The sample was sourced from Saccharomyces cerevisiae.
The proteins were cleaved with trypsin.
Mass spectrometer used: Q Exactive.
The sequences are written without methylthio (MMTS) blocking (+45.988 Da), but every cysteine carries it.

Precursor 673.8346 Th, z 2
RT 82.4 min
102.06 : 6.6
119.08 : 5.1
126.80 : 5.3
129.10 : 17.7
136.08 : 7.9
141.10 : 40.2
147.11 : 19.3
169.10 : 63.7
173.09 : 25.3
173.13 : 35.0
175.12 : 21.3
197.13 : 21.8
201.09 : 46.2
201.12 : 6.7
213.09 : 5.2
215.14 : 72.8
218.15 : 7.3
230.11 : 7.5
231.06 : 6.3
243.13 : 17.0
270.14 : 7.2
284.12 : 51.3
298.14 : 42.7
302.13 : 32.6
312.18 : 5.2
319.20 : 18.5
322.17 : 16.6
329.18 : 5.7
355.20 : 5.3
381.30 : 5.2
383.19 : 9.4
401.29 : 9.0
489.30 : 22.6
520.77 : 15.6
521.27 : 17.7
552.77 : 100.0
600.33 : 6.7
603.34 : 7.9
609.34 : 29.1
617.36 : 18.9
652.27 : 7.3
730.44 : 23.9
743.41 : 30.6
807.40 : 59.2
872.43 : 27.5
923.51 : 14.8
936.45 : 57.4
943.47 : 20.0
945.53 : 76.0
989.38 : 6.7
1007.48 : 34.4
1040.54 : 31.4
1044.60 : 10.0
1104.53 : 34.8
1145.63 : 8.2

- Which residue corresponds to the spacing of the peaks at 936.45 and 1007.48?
  Here the gap is 71.03, a match for alanine (A) with its residue mass of 71.04.

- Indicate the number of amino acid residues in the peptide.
  A total of 12 residues.

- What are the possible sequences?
  ELPAEGM(+15.99)SDLIR
Estimated probability: 99%

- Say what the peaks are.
    552.77 y(10)^2+
  215.14 a(2)
  807.40 y(7)
  936.45 y(8)
  298.14 internal PAE
  1104.53 y(10)
  1007.48 y(9)
  1040.54 y(10)-CH4SO
  743.41 y(7)-CH4SO
  175.12 y(1)
  521.27 y(10)-CH4SO^2+ M+1
  243.13 b(2)
  322.17 b(3)-H2O
  520.77 y(10)-CH4SO^2+
  401.29 y(3)
  603.34 y(5)
  102.06 a(1)
Likely co-fragmented peptide: AETVSQLQGLTAK (2+, m/z 673.37): y(1) 147.11, b(2) 201.09, y(2) 218.15, b(3) 302.13, y(3) 319.20, y(5) 489.30, y(6) 617.36, y(7) 730.44, y(9) 945.53, y(10) 1044.60